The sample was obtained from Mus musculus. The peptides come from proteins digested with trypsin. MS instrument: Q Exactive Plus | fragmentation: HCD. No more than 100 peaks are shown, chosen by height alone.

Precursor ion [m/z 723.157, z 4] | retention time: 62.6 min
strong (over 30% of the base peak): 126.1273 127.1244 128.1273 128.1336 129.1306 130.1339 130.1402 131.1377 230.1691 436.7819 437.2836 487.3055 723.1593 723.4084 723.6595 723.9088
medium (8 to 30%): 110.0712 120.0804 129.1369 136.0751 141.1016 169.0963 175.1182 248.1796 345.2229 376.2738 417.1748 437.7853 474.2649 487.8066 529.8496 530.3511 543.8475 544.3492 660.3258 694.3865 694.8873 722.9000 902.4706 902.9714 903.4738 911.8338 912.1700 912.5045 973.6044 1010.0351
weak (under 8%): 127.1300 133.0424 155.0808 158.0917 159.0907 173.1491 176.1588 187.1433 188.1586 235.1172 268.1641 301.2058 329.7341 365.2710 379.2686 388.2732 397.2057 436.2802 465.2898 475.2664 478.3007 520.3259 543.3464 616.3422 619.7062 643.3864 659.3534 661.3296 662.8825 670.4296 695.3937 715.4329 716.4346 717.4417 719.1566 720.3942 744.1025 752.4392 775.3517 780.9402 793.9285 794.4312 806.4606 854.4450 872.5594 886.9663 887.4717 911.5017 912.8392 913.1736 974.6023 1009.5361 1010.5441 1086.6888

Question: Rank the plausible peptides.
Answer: [TMT6plex]-AK[TMT6plex]VN[Deamidated]TIPGFDGVVK[TMT6plex]DADEAVR, 0.99

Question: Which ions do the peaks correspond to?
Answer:
mz,ion
120.0804,immonium F
126.1273,tag reporter
127.1244,tag reporter
127.1300,tag reporter
128.1273,tag reporter
128.1336,tag reporter
129.1306,tag reporter
129.1369,tag reporter
130.1339,tag reporter
130.1402,tag reporter
131.1377,tag reporter
155.0808,internal-PG
158.0917,y1-NH3
175.1182,y1
230.1691,intact tag
268.1641,internal-IPG
301.2058,b1
329.7341,b2++
345.2229,y3
379.2686,b3++
417.1748,internal-PGFD
436.7819,b4++
437.2836,b4++ 13C
437.7853,b4++ 13C2
474.2649,y4
475.2664,y4 13C
478.3007,b5-H2O++
487.3055,b5++
487.8066,b5++ 13C
543.8475,b6++
544.3492,b6++ 13C
616.3422,y9++
659.3534,internal-K[TMT6plex]DAD
660.3258,y6
661.3296,y6 13C
694.3865,y11++
694.8873,y11++ 13C
695.3937,y11++ 13C2
723.1593,precursor++++
723.4084,precursor++++ 13C
723.6595,precursor++++ 13C2
723.9088,precursor++++ 13C3
744.1025,b15+++
775.3517,y7
872.5594,b4
902.4706,y15++
902.9714,y15++ 13C
903.4738,y15++ 13C2
973.6044,b5
974.6023,b5 13C
1009.5361,y17++
1010.0351,y17++ 13C
1010.5441,y17++ 13C2
1086.6888,b6

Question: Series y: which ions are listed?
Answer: y1, y3, y4, y6, y7, y9, y11, y15 and y17.

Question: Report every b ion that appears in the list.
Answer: b1, b2, b3, b4, b5, b6 and b15.

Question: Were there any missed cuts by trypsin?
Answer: 2, after K2 and K14.

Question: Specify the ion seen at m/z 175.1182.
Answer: The ion at m/z 175.1182 is y1, corresponding to the last residue (R), charge 1+.